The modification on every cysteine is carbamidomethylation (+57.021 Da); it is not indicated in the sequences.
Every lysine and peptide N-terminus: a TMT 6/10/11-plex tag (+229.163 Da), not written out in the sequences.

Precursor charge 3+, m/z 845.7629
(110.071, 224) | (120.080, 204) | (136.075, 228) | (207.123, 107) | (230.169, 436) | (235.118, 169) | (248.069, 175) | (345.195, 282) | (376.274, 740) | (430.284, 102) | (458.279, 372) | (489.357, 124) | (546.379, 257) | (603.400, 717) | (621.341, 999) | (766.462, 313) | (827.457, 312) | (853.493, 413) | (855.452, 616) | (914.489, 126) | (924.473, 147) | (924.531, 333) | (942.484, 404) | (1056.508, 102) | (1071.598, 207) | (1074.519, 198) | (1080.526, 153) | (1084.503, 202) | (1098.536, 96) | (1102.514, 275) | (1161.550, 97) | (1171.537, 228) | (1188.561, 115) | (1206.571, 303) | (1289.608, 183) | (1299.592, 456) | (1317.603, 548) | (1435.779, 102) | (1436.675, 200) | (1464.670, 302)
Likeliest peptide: DIYPHSCSQFFASYGGIK [99%]
Modified residues: only the fixed ones
Elemental formula: C111[13C]8H173N25[15N]2O32S
Theoretical neutral mass: 2534.2670 Da
Error: -0.0 ppm
Explained intensity: 92%
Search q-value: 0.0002
Protein: ShKT domain-containing protein (NEMVEDRAFT_v1g198760, A7RLA1)
Position in protein: 401-418
Stretches of unproven order: P4-H5, S8-Q9
Fragment ions:
- immonium H, 110.07
- immonium F, 120.08
- immonium Y, 136.08
- int PH-CO, 207.12
- cleaved tag, 230.17
- int PH, 235.12
- int SC, 248.07
- b1, 345.20
- y1, 376.27
- a2, 430.28
- b2, 458.28
- y2, 489.36
- y3, 546.38
- y4, 603.40
- b3, 621.34
- y5, 766.46
- a5, 827.46
- y6, 853.49
- b5, 855.45
- a6, 914.49
- b6-H2O, 924.47
- y7, 924.53
- b6, 942.48
- y8, 1071.60
- a7, 1074.52
- b7-H2O, 1084.50
- b7, 1102.51
- b8-H2O, 1171.54
- a9, 1289.61
- b9-H2O, 1299.59
- b9, 1317.60
- a10, 1436.68
- b10, 1464.67

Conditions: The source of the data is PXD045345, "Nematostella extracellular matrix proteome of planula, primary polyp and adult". Source species: Nematostella vectensis. The sample: material: decellularized mesoglea (extracellular matrix). Enzyme: trypsin. The instrument was Q Exactive.